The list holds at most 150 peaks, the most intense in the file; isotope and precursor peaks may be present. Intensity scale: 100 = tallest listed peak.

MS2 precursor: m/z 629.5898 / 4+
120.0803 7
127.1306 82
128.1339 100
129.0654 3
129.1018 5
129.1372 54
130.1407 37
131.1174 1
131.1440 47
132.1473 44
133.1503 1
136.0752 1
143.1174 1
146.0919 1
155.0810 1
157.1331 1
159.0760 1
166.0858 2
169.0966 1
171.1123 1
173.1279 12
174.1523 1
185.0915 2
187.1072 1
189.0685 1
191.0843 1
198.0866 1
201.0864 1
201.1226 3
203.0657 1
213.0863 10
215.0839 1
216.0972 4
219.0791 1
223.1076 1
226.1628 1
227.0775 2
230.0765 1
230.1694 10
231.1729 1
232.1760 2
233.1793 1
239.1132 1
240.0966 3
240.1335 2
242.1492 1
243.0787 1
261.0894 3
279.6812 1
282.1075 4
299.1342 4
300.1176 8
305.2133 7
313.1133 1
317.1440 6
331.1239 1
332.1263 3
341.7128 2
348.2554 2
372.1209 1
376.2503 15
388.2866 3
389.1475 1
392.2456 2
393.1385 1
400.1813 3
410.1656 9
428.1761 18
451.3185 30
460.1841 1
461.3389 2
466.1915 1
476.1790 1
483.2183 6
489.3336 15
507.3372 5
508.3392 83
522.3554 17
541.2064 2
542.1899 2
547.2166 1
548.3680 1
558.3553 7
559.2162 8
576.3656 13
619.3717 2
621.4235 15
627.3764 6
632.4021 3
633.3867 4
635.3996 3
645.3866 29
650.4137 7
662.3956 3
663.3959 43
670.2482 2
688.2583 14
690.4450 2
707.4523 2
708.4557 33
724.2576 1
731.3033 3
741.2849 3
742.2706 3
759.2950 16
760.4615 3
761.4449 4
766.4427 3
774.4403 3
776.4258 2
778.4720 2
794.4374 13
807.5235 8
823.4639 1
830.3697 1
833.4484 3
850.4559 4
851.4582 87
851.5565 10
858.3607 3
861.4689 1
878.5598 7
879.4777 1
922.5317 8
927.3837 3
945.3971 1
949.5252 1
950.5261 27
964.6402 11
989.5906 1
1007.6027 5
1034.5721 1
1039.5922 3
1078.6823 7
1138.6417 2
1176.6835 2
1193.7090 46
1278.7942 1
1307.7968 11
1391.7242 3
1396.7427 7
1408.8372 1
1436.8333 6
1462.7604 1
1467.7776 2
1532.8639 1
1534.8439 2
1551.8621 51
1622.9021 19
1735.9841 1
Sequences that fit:
  [TMTpro]-ALSSMGVPDSQMEAVSLGK[TMTpro]: near certain, 99%
Mods: a TMTpro tag on the N-terminus and a TMTpro tag on K19
Cleavages seen: 15 of 18
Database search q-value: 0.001
Identified fragments: 128.13 reporter ion | 851.46 b6+ | 508.34 y2+ | 127.13 reporter ion | 129.14 reporter ion | 131.14 reporter ion | 132.15 reporter ion | 663.40 b4+ | 130.14 reporter ion | 708.46 y4+ | 451.32 y1+ | 645.39 b4-H2O+ | 950.53 b7+ | 428.18 int PDSQ | 376.25 b1+ | 621.42 y3+ | 489.33 b2+ | 688.26 int PDSQME | 576.37 b3+ | 794.44 b5+ | 173.13 int LS-CO | 213.09 int PD | 807.52 y5+ | 559.22 int PDSQM | 300.12 int PDS | 922.53 a7+ | 305.21 intact tag | 878.56 y6+ | 558.36 b3-H2O+ | 1007.60 y7+ | 216.10 int SQ | 282.11 int PDS-H2O | 201.12 int LS | 833.45 b6-H2O+ | 635.40 a4+ | 261.09 int ME | 766.44 a5+ | 332.13 int MEA | 1138.64 y8+ | 185.09 int PD-CO | 776.43 b5-H2O+ | 348.26 a1+ | 690.45 y4-H2O+ | 461.34 a2+ | 823.46 a6+ | 389.15 int QME | 169.10 int VS-H2O | 191.08 int SM-CO | 331.12 int DSQ | 187.11 int VS | 548.37 a3+ | 189.07 int MG | 143.12 int AV-CO | 171.11 int AV | 460.18 int QMEA | 476.18 int SQME | 313.11 int DSQ-H2O | 243.08 int ME-H2O | 201.09 int EA | 203.07 int DS | 219.08 int SM | 989.59 y7-H2O+ | 226.16 y1++ | 133.15 reporter ion | 198.09 int SQ-H2O

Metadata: The protease here was trypsin. Recorded on Orbitrap Exploris 480. Multiply charged fragments may be listed at their singly charged m/z, since the data were charge-deconvoluted.